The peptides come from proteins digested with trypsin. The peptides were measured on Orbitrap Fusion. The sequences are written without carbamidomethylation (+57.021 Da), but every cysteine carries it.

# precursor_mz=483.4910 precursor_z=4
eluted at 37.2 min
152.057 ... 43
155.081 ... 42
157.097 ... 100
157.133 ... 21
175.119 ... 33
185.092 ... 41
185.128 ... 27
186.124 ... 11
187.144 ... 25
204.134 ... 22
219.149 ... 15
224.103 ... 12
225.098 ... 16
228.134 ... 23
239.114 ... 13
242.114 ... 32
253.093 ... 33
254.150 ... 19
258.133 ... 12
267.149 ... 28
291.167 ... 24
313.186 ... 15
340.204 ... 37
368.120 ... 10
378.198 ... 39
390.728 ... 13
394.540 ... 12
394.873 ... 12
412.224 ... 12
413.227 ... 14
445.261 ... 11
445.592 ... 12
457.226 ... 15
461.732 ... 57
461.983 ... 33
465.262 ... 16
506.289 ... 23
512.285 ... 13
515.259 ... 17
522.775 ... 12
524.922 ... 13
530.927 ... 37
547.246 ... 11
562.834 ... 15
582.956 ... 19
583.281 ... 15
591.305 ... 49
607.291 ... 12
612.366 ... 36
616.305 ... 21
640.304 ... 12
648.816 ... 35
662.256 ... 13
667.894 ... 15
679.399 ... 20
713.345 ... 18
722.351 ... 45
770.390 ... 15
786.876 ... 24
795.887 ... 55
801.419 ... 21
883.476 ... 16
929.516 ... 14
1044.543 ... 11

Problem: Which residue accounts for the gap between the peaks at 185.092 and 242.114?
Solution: The match is glycine (G): gap 57.022, residue mass 57.021.

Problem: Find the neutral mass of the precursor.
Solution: From (m/z − 1.00728) × 4 we get 1929.935 Da.

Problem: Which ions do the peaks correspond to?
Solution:
- 157.097: a2
- 461.732: y17(4+)
- 795.887: y14(2+)
- 591.305: y11(2+)
- 722.351: y13(2+)
- 155.081: internal-PG
- 185.092: b2
- 378.198: y4
- 530.927: y14(3+)
- 648.816: y12(2+)
- 461.983: y17(4+) isotope
- 253.093: internal-DH
- 242.114: b3
- 291.167: y3
- 786.876: y14-18(2+)
- 204.134: y2
- 801.419: y8
- 616.305: y6
- 254.150: internal-PGV
- 582.956: y16(3+)
- 713.345: y13-18(2+)
- 515.259: y5
- 225.098: internal-HS
- 465.262: y9(2+)
- 929.516: y9
- 239.114: internal-TH
- 640.304: y12-17(2+)
- 522.775: y10(2+)
- 394.873: y11(3+) isotope
- 258.133: y5(2+)
- 224.103: b3-18
- 394.540: y11(3+)
- 186.124: y2-18
- 1044.543: y10
- 368.120: internal-DHD

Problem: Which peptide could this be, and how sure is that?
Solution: SPGVFFDHDKGKTHSSGK
Conf.: 0.99